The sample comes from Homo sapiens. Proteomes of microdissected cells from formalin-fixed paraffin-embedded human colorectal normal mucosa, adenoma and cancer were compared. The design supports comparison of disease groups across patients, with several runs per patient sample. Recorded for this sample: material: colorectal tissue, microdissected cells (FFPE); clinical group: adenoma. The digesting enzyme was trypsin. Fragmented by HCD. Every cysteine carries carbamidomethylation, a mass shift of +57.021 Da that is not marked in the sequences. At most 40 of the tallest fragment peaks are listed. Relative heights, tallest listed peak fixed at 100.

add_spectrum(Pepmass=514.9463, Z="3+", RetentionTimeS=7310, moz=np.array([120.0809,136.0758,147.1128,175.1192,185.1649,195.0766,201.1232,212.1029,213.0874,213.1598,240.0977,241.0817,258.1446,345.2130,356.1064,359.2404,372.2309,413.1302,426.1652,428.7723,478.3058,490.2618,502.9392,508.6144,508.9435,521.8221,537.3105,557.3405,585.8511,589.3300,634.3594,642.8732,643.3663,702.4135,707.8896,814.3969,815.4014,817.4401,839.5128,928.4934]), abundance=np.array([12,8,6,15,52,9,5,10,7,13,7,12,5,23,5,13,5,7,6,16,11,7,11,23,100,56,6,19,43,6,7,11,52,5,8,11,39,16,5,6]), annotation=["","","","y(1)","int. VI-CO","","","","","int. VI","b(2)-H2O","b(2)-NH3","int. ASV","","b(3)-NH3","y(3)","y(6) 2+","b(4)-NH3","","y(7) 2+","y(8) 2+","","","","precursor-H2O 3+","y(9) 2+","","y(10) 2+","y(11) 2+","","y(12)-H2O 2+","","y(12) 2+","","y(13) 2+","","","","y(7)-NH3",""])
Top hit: QEN(+0.98)GASVILRDIAR 99%
Molecular formula: C64H111N21O23
Monoisotopic mass: 1541.8162 Da
Precursor error: +0.6 ppm
Matched intensity: 67%
Protein match: Elongation factor 1-delta (EEF1D, P29692)
Residues: 39-52
Protein's organism: Homo sapiens
Precursor neutral mass: 1541.817 Da
Residues whose order the peaks leave open: L9-D11, I12-A13